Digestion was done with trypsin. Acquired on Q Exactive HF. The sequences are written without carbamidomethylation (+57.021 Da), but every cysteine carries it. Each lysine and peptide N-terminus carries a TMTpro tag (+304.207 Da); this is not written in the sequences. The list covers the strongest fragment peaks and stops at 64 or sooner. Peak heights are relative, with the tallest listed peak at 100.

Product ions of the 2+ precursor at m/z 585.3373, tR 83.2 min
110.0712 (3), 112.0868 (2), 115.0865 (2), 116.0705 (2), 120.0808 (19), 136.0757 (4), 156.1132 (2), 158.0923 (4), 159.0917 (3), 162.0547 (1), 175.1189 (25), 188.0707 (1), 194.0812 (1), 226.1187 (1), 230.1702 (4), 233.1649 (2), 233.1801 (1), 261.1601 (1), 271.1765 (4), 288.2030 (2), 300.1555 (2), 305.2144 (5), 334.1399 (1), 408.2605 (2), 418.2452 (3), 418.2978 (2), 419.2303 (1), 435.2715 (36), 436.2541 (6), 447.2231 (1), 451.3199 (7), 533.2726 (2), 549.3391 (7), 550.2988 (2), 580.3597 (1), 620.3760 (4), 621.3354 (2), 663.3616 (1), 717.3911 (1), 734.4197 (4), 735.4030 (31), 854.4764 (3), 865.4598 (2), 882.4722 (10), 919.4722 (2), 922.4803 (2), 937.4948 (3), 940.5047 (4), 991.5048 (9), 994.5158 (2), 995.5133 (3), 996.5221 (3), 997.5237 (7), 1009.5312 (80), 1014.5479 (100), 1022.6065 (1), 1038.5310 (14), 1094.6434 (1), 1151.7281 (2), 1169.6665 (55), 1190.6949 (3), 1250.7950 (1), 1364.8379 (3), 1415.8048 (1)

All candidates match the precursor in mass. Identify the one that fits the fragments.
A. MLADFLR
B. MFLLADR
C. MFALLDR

MLADFLR, labeled A.

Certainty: 99%
Ions assigned: 112.0868 is immonium R-NH3, 120.0808 is immonium F, 158.0923 is y1-NH3+, 175.1189 is y1+, 271.1765 is y2-NH3+, 288.2030 is y2+, 300.1555 is internal LAD, 305.2144 is cleaved tag, 334.1399 is internal ADF, 408.2605 is a1+, 418.2452 is y3-NH3+, 435.2715 is y3+, 436.2541 is b1+, 447.2231 is internal LADF, 533.2726 is y4-NH3+, 549.3391 is b2+, 550.2988 is y4+, 620.3760 is b3+, 621.3354 is y5+, 717.3911 is b4-H2O+, 734.4197 is y6+, 735.4030 is b4+, 854.4764 is a5+, 882.4722 is b5+, 1169.6665 is parent+